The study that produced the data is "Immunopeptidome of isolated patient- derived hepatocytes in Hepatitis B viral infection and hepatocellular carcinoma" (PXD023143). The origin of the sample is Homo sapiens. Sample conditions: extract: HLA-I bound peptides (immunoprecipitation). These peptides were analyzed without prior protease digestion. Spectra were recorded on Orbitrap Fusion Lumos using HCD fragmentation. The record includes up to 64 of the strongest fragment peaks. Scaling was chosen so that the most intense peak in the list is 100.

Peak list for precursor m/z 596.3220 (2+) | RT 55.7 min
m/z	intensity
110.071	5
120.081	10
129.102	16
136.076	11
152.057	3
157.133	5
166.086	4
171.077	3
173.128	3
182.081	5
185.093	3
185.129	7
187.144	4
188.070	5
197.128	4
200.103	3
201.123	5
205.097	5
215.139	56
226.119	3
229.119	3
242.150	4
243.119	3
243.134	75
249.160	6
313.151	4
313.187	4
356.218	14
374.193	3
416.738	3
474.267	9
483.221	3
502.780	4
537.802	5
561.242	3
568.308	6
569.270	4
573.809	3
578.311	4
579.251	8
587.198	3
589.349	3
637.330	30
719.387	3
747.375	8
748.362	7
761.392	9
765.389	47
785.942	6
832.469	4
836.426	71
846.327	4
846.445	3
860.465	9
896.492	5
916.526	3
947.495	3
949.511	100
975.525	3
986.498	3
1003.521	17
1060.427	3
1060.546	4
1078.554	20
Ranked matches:
* LELAQYREVA | confident, 99%
Modifications: none
Calculated mass: 1190.6295 Da
Precursor mass error: -0.1 ppm
Bonds covered: 7 of 9
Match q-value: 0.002
From protein: ATP synthase F(1) complex subunit alpha, mitochondrial (ATP5F1A, P25705)
Residues: 435-444
Neutral mass: 1190.629 Da
Explained peaks:
m/z 949.511: y8
m/z 243.134: b2
m/z 836.426: y7
m/z 215.139: a2
m/z 765.389: y6
m/z 637.330: y5
m/z 1078.554: y9
m/z 1003.521: b8
m/z 356.218: b3
m/z 136.076: immonium Y
m/z 474.267: y4
m/z 747.375: y6-H2O
m/z 748.362: y6-NH3
m/z 185.129: internal LA
m/z 201.123: internal EV-CO
m/z 157.133: internal LA-CO
m/z 313.187: internal LAQ
m/z 1060.546: y9-H2O
m/z 229.119: internal EV
m/z 975.525: a8
m/z 986.498: b8-NH3
m/z 200.103: internal AQ
m/z 374.193: y6-H2O++